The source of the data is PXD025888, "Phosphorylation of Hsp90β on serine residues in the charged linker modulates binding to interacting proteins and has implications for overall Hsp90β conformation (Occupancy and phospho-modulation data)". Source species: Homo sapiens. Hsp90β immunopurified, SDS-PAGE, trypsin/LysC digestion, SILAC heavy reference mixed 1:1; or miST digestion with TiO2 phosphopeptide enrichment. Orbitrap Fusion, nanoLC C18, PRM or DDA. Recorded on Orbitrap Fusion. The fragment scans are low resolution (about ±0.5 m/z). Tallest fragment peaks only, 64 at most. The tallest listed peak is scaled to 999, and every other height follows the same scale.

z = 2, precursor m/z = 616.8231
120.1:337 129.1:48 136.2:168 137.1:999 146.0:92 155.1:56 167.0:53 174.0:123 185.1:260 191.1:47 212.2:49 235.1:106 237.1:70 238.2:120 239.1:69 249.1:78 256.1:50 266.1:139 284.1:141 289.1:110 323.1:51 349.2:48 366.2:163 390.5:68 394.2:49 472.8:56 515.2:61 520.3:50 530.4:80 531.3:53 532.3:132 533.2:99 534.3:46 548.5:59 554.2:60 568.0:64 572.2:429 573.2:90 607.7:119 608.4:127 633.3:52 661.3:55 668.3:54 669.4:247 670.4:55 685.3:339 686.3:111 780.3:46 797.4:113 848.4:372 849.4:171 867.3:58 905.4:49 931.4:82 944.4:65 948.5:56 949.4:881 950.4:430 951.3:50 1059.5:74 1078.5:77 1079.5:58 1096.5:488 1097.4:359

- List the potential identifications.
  {"K(+8)FTYLGSQDR(+10)": "99%"}

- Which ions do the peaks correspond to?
  120.1 = immonium F | 136.2 = immonium Y | 167.0 = y(1)-H2O | 185.1 = y(1) | 256.1 = a(2) | 266.1 = b(2)-H2O | 284.1 = b(2) | 515.2 = y(4) | 520.3 = a(4) | 530.4 = b(4)-H2O | 554.2 = y(5)-H2O | 572.2 = y(5) | 573.2 = y(5) isotope | 607.7 = parent-H2O^2 | 633.3 = a(5) | 661.3 = b(5) | 668.3 = y(6)-NH3 | 685.3 = y(6) | 686.3 = y(6) isotope | 848.4 = y(7) | 849.4 = y(7) isotope | 931.4 = y(8)-H2O | 949.4 = y(8) | 950.4 = y(8) isotope | 1078.5 = y(9)-H2O | 1096.5 = y(9) | 1097.4 = y(9) isotope

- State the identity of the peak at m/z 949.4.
  Peak at m/z 949.4, assigned y(8): the last 8 residues (TYLGSQDR), charge 1+.

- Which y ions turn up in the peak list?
  y1, y4, y5, y6, y7, y8 and y9.